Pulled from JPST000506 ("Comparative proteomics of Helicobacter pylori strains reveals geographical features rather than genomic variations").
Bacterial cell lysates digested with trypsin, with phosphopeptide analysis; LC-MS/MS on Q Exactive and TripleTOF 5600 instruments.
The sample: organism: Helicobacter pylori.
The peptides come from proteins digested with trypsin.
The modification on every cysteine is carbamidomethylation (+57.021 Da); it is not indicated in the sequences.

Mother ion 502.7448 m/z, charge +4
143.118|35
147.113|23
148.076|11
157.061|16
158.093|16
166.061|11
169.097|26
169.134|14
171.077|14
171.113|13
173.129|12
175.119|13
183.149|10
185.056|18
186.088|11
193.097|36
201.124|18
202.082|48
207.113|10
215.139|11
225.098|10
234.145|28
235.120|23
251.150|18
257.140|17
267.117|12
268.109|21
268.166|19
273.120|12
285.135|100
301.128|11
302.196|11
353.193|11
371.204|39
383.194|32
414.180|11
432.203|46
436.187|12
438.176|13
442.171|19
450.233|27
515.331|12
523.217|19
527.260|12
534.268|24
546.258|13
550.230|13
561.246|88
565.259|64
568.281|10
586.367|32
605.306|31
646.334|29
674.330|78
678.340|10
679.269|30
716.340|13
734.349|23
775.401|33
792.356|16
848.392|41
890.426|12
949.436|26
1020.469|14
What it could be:
1. FHFEIISNATNEAYHSK (confidence 99%)
Calculated mass: 2006.9486 Da
Intensity explained: 53%
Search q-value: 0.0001
Annotated peaks: {"147.11": "y1+", "158.09": "internal NA-CO", "173.13": "internal IS-CO", "186.09": "internal NA", "201.12": "internal IS", "202.08": "internal SN", "225.10": "internal HS", "234.15": "y2+", "257.14": "a2+", "273.12": "internal SNA", "285.14": "b2+", "301.13": "internal YH", "353.19": "y3-H2O+", "371.20": "y3+", "414.18": "internal HFE", "432.20": "b3+", "527.26": "internal HFEI", "534.27": "y4+", "561.25": "b4+", "605.31": "y5+", "646.33": "a5+", "674.33": "b5+", "716.34": "y6-H2O+", "734.35": "y6+", "848.39": "y7+", "949.44": "y8+", "1020.47": "y9+"}